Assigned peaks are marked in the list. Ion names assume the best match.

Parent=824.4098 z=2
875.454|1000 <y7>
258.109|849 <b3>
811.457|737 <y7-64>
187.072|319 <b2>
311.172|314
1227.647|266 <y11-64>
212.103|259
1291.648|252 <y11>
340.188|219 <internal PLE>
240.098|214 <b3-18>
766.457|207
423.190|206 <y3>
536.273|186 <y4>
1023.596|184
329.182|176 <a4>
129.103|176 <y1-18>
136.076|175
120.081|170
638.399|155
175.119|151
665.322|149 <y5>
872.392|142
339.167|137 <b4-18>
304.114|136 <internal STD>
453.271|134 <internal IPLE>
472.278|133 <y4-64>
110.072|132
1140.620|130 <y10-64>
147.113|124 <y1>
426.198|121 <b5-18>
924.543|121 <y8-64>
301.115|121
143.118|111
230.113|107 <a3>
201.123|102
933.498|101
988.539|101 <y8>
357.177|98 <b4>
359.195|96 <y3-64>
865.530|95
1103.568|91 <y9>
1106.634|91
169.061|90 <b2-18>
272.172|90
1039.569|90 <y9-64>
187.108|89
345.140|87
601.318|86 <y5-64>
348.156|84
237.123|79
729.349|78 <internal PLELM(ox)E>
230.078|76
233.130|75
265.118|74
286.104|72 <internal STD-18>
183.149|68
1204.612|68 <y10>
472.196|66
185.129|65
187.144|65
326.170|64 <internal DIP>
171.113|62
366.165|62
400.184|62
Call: EGAVSTDIPLELM(ox)EK (prob. 0.99)
Precursor error: -1.4 ppm
Backbone bonds with an ion: 11 of 14
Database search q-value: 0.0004
Neutral mass: 1646.805 Da
Residues the ladder does not order: E1-G2, P9-L10, M13-E14

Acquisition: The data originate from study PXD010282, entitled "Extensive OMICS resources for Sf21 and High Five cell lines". The study's record names Spodoptera frugiperda and Trichoplusia ni. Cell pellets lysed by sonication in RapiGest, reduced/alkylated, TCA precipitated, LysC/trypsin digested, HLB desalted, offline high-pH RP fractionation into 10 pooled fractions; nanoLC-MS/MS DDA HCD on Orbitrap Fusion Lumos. Sample conditions: strain: Sf21; material: cells; extract: tryptic peptides, high pH reversed-phase prefractionated; method: MaxQuant Andromeda peak list, HCD FTMS. Digested with trypsin. Fragment peaks have been charge-reduced to 1+ wherever their charge could be determined.